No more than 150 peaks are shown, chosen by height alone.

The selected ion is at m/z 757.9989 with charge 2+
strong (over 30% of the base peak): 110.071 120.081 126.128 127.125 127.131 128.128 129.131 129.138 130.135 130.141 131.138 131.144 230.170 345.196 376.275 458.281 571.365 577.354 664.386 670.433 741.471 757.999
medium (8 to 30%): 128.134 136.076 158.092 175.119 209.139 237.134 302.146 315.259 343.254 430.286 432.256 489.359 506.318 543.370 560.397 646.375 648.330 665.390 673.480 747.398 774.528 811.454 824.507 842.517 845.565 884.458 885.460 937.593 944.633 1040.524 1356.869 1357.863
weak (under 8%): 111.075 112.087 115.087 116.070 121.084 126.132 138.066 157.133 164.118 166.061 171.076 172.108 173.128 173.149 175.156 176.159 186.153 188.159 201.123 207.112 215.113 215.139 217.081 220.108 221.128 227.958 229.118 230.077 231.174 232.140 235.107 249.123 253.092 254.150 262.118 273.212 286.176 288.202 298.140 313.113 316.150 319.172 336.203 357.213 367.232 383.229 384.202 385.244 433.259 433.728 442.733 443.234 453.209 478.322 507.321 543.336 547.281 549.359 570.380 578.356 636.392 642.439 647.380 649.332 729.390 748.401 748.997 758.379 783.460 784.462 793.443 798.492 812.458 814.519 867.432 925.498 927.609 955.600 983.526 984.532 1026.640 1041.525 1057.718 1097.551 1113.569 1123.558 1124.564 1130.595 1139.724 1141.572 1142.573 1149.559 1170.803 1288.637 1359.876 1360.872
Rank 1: (tmt)-DLIVATIALK(tmt)
Confidence in the match: very high, 99%
Error: -1.1 ppm; Matched intensity: 57%; Precursor neutral mass: 1513.983 Da; Stretches of unproven order: none
Matched peaks: tag reporter (131.14), parent^2 (758.00), intact tag (230.17), tag reporter (129.13), b3 (571.37), b2 (458.28), tag reporter (126.13), b1 (345.20), tag reporter (130.14), tag reporter (129.14), tag reporter (128.13), tag reporter (131.14), tag reporter (130.14), b4 (670.43), tag reporter (127.13), y1 (376.28), tag reporter (127.13), b5 (741.47), y3 (560.40), y6 (845.57), tag reporter (128.13), y7 (944.63), b6 (842.52), y5 (774.53), y2 (489.36), a2 (430.29), b6-H2O (824.51), a3 (543.37), b7-H2O (937.59), y4 (673.48), b8 (1026.64), b7 (955.60), y8 (1057.72), y9 (1170.80), b9 (1139.72), a4 (642.44), ATIA internal (357.21), parent-H2O^2 (749.00), a6 (814.52), tag reporter (126.13), intact tag+i (231.17), ATI internal (286.18), y7-NH3 (927.61), IVAT internal (385.24)

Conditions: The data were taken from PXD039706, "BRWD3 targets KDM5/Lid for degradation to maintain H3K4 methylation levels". The sample was taken from Drosophila melanogaster. Peptides were generated by digestion with trypsin. The mass spectrometer used was Orbitrap Fusion, with HCD as the fragmentation method.